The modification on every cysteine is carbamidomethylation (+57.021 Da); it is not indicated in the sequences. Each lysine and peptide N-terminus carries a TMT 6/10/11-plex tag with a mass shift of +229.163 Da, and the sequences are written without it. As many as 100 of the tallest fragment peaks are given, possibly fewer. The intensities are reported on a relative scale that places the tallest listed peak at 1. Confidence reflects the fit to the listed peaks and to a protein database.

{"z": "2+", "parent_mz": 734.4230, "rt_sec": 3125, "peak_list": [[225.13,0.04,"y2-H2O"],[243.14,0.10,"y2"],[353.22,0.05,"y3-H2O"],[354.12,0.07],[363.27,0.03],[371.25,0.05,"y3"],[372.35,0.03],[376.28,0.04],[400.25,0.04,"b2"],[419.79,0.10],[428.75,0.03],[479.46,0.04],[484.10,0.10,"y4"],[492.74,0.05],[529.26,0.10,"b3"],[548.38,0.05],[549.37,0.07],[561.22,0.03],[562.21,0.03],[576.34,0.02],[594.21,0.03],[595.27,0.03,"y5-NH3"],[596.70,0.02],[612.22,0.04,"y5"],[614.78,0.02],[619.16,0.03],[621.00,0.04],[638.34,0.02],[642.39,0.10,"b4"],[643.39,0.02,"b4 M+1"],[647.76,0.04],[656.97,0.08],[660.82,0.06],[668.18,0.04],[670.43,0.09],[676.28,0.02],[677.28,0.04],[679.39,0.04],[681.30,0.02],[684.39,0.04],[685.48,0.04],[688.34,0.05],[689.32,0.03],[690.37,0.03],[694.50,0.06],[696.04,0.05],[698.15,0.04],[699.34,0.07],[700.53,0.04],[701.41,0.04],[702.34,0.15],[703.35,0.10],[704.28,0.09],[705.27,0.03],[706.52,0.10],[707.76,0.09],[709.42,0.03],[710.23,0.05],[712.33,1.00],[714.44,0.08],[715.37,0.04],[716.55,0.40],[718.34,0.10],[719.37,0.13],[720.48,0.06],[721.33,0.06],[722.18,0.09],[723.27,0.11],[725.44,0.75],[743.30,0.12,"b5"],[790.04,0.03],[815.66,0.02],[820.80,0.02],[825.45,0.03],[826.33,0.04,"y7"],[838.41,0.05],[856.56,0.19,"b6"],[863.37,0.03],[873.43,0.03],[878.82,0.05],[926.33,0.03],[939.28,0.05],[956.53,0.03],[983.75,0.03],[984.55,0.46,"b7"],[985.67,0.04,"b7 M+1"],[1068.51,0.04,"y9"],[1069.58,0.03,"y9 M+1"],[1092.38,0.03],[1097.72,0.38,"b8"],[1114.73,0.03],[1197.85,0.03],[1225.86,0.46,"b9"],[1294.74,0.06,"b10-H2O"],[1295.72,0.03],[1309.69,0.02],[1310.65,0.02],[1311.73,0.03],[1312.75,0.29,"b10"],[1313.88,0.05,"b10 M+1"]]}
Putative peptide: GIELTLQIQSH
Posterior probability: 0.99
Runners-up: n/a
PTMs: only the fixed ones; Chemical formula: C62[13C]4H111N16[15N]O20; Monoisotopic mass: 1466.8296 Da; Mass error: +1.3 ppm; Bonds covered: 9 of 10; Cleavage: one end was not made by the enzyme

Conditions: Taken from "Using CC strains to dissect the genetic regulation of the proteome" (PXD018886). The sample was sourced from Mus musculus. The sample: material: liver; strain: Collaborative Cross inbred strains (mixed); mixed: 10 Collaborative Cross mice of both sexes plus pooled reference channel. The proteins were cleaved with trypsin. MS/MS on Orbitrap Fusion Lumos, fragmentation by CID. Fragment masses are of low resolution, good to about 0.5 m/z.